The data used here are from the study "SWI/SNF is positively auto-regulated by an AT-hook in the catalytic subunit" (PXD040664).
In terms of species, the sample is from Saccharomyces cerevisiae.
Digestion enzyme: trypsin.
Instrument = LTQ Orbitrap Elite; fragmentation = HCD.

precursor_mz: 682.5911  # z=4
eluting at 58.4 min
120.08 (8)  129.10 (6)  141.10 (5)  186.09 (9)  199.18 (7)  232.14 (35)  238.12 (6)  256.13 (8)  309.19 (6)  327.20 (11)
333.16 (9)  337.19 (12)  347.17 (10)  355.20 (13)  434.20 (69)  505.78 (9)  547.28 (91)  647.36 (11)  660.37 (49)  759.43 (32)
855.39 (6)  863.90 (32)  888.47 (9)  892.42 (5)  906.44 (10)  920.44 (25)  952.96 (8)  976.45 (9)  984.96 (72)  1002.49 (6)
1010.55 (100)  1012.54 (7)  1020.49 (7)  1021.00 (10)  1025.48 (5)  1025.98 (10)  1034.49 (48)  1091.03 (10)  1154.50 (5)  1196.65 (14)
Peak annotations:
120.08,Imm-F
186.09,b2
232.14,y2
333.16,b3
347.17,y3
434.20,y4
547.28,y5
660.37,y6
759.43,y7
855.39,b14-NH3++
863.90,b14++
920.44,b15++
976.45,b16-NH3++
984.96,b16++
1025.48,b17-H2O++
1025.98,b17-NH3++
1034.49,b17++
1091.03,b18++
Potential peptides: {"ANFYKENEAM(+15.99)LRENIEVILSN(+0.98)GR": "90%"}
Explained intensity: 66%
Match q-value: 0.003
Order not shown by the fragments: A1-N2, Y4-N14, G22-R23